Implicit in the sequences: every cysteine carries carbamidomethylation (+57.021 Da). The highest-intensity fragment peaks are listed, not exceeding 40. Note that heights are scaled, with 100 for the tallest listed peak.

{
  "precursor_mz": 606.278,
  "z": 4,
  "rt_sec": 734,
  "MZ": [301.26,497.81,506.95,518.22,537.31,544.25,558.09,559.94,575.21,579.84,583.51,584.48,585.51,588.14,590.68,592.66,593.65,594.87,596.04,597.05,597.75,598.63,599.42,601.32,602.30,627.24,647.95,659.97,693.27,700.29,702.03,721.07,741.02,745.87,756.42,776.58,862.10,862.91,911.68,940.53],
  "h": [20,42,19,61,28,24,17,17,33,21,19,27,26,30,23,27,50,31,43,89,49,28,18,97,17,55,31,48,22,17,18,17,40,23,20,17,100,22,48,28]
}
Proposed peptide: HGHQGSSSFSGPQGEAGNVGPQGSR
Assignment confidence: 0.90
Competing matches: none in contention
Modified residues: none
Elemental formula: C98H148N36O37
Cleavages seen: 7 of 24
Ions assigned: y6++ or y3-H2O 301.26, b10++ 506.95, b16+++ 518.22, y5 544.25, y6 601.32, y6 13C 602.30, b20+++ 627.24, b13++ 647.95, y7 700.29, b15++ 741.02, b16++ 776.58, b18++ 862.10, b19++ 911.68

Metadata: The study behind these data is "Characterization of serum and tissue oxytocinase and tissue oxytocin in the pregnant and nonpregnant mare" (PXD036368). The sample originates from Equus caballus. Cleaved with trypsin. The data come from Orbitrap Fusion. Fragment m/z values are accurate only to about 0.5.